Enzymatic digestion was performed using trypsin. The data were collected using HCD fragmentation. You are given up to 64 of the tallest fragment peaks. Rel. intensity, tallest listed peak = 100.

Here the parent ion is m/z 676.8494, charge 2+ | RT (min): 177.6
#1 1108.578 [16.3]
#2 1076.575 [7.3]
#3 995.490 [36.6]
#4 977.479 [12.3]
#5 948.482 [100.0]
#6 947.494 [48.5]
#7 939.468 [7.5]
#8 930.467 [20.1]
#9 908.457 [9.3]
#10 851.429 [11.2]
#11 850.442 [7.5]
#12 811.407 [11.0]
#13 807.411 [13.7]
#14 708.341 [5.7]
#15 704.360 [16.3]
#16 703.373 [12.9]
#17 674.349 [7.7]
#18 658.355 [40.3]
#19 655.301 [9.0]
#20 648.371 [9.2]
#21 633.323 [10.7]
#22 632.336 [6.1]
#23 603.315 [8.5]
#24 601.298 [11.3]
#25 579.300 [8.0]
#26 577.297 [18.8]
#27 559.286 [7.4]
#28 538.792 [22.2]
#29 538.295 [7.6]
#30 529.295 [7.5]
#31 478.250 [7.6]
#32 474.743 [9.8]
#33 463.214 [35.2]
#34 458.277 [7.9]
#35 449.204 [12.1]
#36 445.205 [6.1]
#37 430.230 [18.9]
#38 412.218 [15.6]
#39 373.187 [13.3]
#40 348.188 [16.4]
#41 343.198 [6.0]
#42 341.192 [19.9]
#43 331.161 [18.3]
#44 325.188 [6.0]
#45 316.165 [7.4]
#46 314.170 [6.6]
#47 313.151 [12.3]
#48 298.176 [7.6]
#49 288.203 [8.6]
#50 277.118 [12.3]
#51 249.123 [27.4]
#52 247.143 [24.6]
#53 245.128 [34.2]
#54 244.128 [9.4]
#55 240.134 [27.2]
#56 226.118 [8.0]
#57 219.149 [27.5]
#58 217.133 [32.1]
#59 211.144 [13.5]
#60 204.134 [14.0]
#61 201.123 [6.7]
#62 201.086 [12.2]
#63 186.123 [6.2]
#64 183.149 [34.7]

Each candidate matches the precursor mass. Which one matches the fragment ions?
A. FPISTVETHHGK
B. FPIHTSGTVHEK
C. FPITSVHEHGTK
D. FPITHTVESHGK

Answer: A
The b and y ions that match come to 11 for A, 4 for B, 6 for C and 6 for D.

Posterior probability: 0.99
Fragment assignments:
m/z 186.12: y2-H2O
m/z 204.13: y2
m/z 217.13: a2
m/z 245.13: b2
m/z 298.18: internal-PIS
m/z 341.19: y3
m/z 478.25: y4
m/z 579.30: y5
m/z 603.32: y11++
m/z 708.34: y6
m/z 807.41: y7
m/z 908.46: y8
m/z 977.48: y9-H2O
m/z 995.49: y9
m/z 1108.58: y10